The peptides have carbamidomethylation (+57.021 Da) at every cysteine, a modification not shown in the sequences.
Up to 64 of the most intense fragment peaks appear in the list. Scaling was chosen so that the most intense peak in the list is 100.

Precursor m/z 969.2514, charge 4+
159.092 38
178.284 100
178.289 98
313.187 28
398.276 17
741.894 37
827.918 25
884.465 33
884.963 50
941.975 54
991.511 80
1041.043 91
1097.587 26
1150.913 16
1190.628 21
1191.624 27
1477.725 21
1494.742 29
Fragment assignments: y12++ = 741.894 | y14++ +GD = 827.918 | y15++ +L = 884.465 | y16++ +D = 941.975 | y17++ +V = 991.511 | y18++ +V = 1041.043 | y19++ +I = 1097.587 | y20++ +W = 1190.628 | b4+ = 313.187 | b16+ = 1494.742 | b16-NH3+ = 1477.725 | immonium W = 159.092 | y15++ iso1 = 884.963
Interpretation: AAGLLPLGVEGENSADWIVVDLGDVIVHVMQEESRR
Reliability: 0.90
Modifications: none
Elemental formula: C169H273N47O55S
Calculated mass: 3872.9731 Da
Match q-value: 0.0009
Protein: Ribosomal silencing factor RsfS (rsfS, P0AAT6)
Species: Escherichia coli
Order not fixed by the main ion series: A1-L4, L5-D16, G23-D24, V25-R36

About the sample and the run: Taxonomy: Escherichia coli. The sample: run type: fraction series; strain: K12; material: affinity pull-down eluate from cell lysate; genotype: SPA-tagged yacL; treatment: anti-FLAG pull-down, bait YacL; extract: sulfo-SDA crosslinked tryptic peptides, peptide size exclusion fraction; fraction: SEC fraction 05. Proteolysis was carried out with trypsin. Acquisition instrument: Orbitrap Fusion Lumos.